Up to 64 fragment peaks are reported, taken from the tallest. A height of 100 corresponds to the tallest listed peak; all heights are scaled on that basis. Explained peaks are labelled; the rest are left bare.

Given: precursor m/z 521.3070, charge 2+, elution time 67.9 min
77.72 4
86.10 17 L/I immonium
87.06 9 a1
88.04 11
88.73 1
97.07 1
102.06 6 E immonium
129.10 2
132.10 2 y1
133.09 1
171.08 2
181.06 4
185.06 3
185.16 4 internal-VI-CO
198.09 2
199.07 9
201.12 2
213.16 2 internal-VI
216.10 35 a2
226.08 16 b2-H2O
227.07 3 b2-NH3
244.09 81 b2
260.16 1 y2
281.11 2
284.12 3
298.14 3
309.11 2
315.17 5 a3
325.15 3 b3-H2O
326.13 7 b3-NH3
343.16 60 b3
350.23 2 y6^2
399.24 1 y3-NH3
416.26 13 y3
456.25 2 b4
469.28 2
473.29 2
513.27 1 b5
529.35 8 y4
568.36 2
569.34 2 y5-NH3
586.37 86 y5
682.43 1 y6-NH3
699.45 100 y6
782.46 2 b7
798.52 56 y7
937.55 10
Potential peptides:
1) NEVIGIRQL (0.90)
Mods: none
Elemental formula: C45H80N14O14
Backbone bonds with an ion: 7 of 8
Observed mass: 1040.599 Da

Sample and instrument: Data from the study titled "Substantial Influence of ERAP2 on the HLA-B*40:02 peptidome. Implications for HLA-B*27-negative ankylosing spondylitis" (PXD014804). Organism: Homo sapiens. Sample details: strain: HMy2.C1R transfected with HLA-B*40:02; material: B lymphoblastoid cells; extract: HLA class I-bound peptides (W6/32 immunoaffinity, acid elution). There was no protease digestion in this experiment. Setup: Q Exactive, HCD.